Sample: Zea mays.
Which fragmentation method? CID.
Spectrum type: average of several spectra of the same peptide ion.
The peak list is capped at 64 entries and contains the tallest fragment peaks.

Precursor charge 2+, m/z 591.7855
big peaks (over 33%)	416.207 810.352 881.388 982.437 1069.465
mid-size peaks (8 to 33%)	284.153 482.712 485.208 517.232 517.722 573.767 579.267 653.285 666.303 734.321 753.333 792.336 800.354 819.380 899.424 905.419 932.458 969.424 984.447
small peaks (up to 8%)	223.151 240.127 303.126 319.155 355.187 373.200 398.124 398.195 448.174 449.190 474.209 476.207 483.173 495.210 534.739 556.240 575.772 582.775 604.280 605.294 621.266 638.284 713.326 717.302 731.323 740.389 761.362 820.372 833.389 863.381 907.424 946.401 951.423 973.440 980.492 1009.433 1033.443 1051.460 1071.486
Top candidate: LSTAGSSYPDGK (99%)
Elemental formula: C50H79N13O20 | Calculated monoisotopic mass: 1181.5564 Da | Order not fixed by the main ion series: D10-K12
Identified fragments: 810.352 y8+, 416.207 y4+, 881.388 y9+, 982.437 y10+, 1069.465 y11+, 753.333 y7+, 666.303 y6+, 579.267 y5+, 284.153 b3-H2O+, 482.712 y10-H2O++, 792.336 y8-H2O+, 863.381 y9-H2O+, 398.195 y4-H2O+, 319.155 y3+, 373.200 b4+, 582.775 p-H2O++, 604.280 b7+, 355.187 b4-H2O+, 303.126 internal AGSS, 1051.460 y11-H2O+, 605.294 b7+ M+1